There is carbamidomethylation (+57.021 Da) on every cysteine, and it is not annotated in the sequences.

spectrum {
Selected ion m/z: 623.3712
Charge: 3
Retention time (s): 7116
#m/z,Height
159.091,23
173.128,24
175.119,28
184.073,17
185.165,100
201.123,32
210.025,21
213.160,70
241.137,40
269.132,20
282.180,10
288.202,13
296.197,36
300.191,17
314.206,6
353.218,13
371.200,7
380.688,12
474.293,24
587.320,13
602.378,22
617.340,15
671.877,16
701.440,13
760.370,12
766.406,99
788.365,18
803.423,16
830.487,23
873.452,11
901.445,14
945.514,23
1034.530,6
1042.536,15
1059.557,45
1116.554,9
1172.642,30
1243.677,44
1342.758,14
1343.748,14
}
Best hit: LVLSIVALNDEVKWLR
Match confidence: 98%
Calculated mass: 1867.0931 Da; Cleavages seen: 11 of 15; Source protein: Leucine-rich repeat-containing protein DDB_G0290503 isoform X1 (LOC106569441, A0ABM3CUI0); Organism: Salmo salar; Measured neutral mass: 1867.092 Da; Stretches of unproven order: L1-V2, L3-I5, K13-W14
Annotation: 185.17 a2 | 213.16 b2 | 1059.56 y8 | 1243.68 y10 | 296.20 int(LSI-H2O) | 201.12 int(LS) | 1172.64 y9 | 175.12 y1 | 173.13 int(LS-CO) | 159.09 Imm-W | 945.51 y7 | 830.49 y6 | 602.38 y4 | 300.19 int(VLS) | 671.88 y11^2+ | 1042.54 y8-NH3 | 1342.76 y11 | 701.44 y5 | 288.20 y2 | 282.18 int(VLS-H2O) | 314.21 int(LSI)

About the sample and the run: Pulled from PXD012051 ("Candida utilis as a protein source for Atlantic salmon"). In terms of species, the sample is from Salmo salar. The sample: material: blood plasma. The peptides result from digestion with trypsin. The mass spectrometer used for acquisition was Q Exactive.